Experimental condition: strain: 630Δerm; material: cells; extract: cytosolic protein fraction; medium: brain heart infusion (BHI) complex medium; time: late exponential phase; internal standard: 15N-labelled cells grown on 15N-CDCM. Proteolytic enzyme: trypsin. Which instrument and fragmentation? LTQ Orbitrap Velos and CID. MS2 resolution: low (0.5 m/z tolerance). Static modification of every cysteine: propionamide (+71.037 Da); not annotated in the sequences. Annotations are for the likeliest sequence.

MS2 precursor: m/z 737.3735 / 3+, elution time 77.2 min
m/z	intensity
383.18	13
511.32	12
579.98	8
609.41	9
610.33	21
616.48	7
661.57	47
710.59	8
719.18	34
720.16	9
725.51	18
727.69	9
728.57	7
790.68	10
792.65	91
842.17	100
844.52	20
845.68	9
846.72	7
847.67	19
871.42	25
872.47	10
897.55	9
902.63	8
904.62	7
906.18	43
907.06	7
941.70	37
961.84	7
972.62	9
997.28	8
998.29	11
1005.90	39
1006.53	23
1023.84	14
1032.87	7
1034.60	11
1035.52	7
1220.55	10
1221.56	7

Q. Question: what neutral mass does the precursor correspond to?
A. By the relation M = (m/z − 1.00728) × 3, M is 2209.099 Da.

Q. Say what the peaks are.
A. 616.48 = y5; 844.52 = y7; 972.62 = y8; 579.98 = y9^2+; 661.57 = y10^2+; 719.18 = y11^2+; 792.65 = y12^2+; 842.17 = y13^2+; 906.18 = y14^2+; 941.70 = y15^2+; 1005.90 = y16^2+; 383.18 = b4-NH3; 511.32 = b5-NH3; 609.41 = b6-H2O; 610.33 = b6-NH3; 871.42 = b8-H2O; 1220.55 = b10-H2O; 902.63 = b15-H2O^2+; 845.68 = y7 isotope; 872.47 = b8-H2O isotope

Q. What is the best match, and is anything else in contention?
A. QAEAQVFDYWKDINILEK
Confidence in the match: 0.99